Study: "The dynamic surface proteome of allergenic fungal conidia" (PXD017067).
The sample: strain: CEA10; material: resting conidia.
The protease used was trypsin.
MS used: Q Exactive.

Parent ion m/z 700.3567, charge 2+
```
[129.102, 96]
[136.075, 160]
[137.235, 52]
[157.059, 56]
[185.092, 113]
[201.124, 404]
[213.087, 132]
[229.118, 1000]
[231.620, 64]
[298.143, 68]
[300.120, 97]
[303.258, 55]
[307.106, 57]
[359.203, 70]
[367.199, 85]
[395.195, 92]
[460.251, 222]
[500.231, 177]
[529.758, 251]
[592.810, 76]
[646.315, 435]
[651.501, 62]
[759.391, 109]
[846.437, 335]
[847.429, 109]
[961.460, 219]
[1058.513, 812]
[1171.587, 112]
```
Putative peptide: VELPDSLGETPSR
Assignment confidence: 99%
Molecular formula: C59H98N16O23
Intensity explained: 78%
Cleavages seen: 8 of 12
Precursor neutral mass: 1398.699 Da
Order not fixed by the main ion series: V1-E2, G8-E9, P11-R13
Fragment matches:
185.092	int. PS
201.124	a2
213.087	int. PD
229.118	b2
300.120	int. PDS
359.203	y3
460.251	y4
529.758	y10²⁺
646.315	y6
759.391	y7
846.437	y8
961.460	y9
1058.513	y10
1171.587	y11